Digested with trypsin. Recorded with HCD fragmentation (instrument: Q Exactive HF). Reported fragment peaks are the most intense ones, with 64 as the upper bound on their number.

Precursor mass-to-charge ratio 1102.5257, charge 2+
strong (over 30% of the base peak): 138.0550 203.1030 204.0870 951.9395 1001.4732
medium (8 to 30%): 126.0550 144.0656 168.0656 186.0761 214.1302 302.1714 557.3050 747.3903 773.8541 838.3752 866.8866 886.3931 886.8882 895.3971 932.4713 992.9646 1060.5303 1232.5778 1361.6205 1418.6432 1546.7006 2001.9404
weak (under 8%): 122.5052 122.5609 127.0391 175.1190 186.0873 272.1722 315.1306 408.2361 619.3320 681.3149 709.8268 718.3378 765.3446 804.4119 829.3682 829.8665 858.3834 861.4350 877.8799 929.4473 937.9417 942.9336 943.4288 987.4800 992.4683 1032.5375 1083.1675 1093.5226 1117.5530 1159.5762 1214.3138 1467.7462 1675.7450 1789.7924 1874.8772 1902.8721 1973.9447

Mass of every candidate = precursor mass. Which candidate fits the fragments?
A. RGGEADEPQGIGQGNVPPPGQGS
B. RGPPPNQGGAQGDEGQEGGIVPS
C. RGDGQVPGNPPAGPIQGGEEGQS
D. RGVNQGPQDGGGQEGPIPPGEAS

Option B: RGPPPNQGGAQGDEGQEGGIVPS.

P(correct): 0.99
Explained peaks: y2 (203.1030); y3 (302.1714); b2 (214.1302); b4 (408.2361); b6 (619.3320); b7 (747.3903); b8 (804.4119); b9 (861.4350); b10 (932.4713); b11 (1060.5303); b12 (1117.5530); b13 (1232.5778); b14 (1361.6205); b14^2 (681.3149); b15 (1418.6432); b15^2 (709.8268); b16 (1546.7006); b16^2 (773.8541); b17 (1675.7450); b17^2 (838.3752); b18^2 (866.8866); b19 (1789.7924); b19^2 (895.3971); b20 (1902.8721); b20^2 (951.9395); b21 (2001.9404); b21^2 (1001.4732); b16-17^2 (765.3446); b17-18^2 (829.3682); b17-17^2 (829.8665); b19-18^2 (886.3931); b19-17^2 (886.8882); b20-18^2 (942.9336); b20-17^2 (943.4288); b21-18^2 (992.4683); b21-17^2 (992.9646); a11 (1032.5375); a20 (1874.8772); a21 (1973.9447); parent-18^2 (1093.5226); internal-QG (186.0873); internal-EGQ (315.1306)